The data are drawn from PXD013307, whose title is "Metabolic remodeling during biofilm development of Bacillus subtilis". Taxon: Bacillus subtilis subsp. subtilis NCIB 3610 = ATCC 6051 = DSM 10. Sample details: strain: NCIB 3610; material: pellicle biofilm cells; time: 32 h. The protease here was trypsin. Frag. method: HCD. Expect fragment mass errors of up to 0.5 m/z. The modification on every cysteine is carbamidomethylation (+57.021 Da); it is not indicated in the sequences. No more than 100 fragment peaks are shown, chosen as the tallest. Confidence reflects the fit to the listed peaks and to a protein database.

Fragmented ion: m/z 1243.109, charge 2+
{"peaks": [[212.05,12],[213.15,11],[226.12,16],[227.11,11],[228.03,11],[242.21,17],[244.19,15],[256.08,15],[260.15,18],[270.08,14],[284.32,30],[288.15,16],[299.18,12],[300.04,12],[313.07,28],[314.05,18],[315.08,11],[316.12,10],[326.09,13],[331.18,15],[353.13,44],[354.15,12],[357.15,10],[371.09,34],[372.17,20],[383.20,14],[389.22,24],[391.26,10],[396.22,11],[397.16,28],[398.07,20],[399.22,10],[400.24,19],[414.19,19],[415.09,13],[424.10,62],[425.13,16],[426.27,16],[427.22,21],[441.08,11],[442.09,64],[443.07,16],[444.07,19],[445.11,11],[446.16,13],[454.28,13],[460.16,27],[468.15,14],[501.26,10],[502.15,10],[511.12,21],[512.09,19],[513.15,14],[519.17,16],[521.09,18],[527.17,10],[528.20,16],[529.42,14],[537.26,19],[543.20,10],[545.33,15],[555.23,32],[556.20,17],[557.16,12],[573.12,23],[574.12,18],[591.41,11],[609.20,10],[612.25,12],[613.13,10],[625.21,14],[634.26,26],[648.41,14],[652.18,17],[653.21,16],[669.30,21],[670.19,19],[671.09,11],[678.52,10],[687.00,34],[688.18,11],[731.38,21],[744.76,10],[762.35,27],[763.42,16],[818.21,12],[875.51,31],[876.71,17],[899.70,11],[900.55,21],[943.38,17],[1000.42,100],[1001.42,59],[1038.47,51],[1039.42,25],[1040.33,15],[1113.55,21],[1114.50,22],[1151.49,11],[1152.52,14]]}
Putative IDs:
  ESATALNPSMFQGLYLQDQMLK: 99%
Modifications: none | Molecular formula: C109H173N27O35S2 | Backbone bonds with an ion: 12 of 21 | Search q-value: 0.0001 | From protein: Protein DltD (dltD, P39578) | Organism: Bacillus subtilis
Assigned peaks:
mz,ion
442.09,b5-H2O
1038.47,y8
371.09,b4-H2O
687.00,b7
555.23,b6-H2O
875.51,y7
762.35,y6
460.16,b5
634.26,y5
1039.42,y8 iso1
389.22,b4
573.12,b6
669.30,b7-H2O
260.15,y2 or a3
876.71,y7 iso1
763.42,y6 iso1
519.17,y4
443.07,b5-H2O iso1
288.15,b3
545.33,a6
270.08,b3-H2O
1151.49,y9
688.18,b7 iso1
501.26,y4-H2O
391.26,y3